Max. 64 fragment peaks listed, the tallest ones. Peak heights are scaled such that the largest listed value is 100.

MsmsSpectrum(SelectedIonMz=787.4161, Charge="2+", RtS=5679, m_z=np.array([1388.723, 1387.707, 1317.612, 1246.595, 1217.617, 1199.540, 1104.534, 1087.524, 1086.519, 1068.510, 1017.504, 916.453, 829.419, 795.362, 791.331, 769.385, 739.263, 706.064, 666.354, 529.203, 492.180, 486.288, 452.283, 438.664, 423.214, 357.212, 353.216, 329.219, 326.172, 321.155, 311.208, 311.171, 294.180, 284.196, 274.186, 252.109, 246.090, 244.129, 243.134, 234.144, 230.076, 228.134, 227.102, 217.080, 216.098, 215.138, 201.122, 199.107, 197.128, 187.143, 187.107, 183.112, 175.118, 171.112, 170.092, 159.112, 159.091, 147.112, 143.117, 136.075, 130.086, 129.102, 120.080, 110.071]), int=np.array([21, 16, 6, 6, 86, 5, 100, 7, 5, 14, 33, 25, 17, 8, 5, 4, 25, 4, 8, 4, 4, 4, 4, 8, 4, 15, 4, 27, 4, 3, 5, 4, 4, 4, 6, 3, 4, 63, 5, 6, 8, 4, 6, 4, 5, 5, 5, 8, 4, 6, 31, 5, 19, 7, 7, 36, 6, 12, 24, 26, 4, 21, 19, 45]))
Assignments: 136.075 immonium Y; 143.117 int(GI-CO); 159.112 a2+; 171.112 int(GI); 175.118 y1+; 183.112 int(LS-H2O); 187.107 b2+; 201.122 int(LS); 216.098 int(TN); 228.134 int(NL); 244.129 b3+; 284.196 int(GIL); 321.155 y2-NH3+; 329.219 a4+; 357.212 b4+; 452.283 b5-H2O+; 666.354 y5+; 829.419 y6+; 916.453 y7+; 1017.504 y8+; 1086.519 y9-H2O+; 1104.534 y9+; 1217.617 y10+; 1387.707 y12+
Proposed sequence: SVGILSTSYTNLYR 0.99
Mods: none; Molecular formula: C70H112N18O23; Theoretical neutral mass: 1572.8148 Da; Precursor error: +1.8 ppm; Backbone bonds with an ion: 9 of 13; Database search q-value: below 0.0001; Protein: DENN domain-containing protein 11 (MEDL_22394, A0A8S3RFP9); Taxon: Mytilus edulis

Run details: Taxonomy: Mytilus edulis. Conditions of this sample: material: digestive gland mitochondria; extract: phosphoprotein enrichment; treatment: hypoxia-reoxygenation (10 min anoxia, 15 min reoxygenation). Proteolytic enzyme: trypsin. MS/MS acquired on Q Exactive.